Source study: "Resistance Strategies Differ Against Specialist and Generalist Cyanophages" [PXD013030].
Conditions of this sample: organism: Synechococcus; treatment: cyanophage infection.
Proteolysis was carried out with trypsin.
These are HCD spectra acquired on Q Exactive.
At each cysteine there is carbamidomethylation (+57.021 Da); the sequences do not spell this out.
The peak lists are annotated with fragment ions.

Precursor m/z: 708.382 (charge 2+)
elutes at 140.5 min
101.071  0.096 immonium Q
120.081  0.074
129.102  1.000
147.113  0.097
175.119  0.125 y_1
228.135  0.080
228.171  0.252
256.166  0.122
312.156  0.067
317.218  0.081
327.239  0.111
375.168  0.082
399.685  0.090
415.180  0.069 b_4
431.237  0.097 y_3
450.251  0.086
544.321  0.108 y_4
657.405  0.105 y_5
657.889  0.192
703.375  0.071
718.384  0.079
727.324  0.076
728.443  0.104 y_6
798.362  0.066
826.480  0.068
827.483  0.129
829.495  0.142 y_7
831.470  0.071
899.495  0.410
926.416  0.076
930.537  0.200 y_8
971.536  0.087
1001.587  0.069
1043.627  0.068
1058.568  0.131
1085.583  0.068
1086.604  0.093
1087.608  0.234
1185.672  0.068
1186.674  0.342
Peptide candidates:
1) ADLDATTAILQQR: firm, 99%
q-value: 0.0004; Stretches of unproven order: A1-D4
Likely also present: VKVGEEIEIVGIK [z=2] - 147.113 y_1, 228.171 b_2, 317.218 y_3, 327.239 b_3, 1086.604 y_10, 1185.672 y_11